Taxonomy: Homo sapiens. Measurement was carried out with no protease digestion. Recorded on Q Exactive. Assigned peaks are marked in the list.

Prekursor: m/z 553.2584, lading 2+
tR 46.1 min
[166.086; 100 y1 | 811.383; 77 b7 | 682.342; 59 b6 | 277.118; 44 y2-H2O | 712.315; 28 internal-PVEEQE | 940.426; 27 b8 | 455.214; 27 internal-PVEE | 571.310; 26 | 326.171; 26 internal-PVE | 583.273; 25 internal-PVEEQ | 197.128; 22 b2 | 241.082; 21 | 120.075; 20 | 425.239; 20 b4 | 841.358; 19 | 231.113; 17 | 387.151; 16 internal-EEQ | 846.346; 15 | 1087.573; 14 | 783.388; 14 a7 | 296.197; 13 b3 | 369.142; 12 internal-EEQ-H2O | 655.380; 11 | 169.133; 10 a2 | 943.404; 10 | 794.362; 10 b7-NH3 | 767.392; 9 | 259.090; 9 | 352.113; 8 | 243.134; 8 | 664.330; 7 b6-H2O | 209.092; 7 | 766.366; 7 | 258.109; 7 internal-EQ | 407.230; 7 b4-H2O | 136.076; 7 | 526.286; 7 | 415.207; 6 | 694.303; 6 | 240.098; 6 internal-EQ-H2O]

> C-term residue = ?
F (phenylalanine).

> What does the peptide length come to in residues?
9 residues long.

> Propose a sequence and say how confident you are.
VPVEEQEEF
Reliability: 98%
Also possible: none

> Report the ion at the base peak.
m/z 166.086 is labelled y1, which refers to the last residue (F), charge 1+.

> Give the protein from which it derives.
Kinetochore protein Nuf2 (NUF2, Q9BZD4), residues 172 to 180.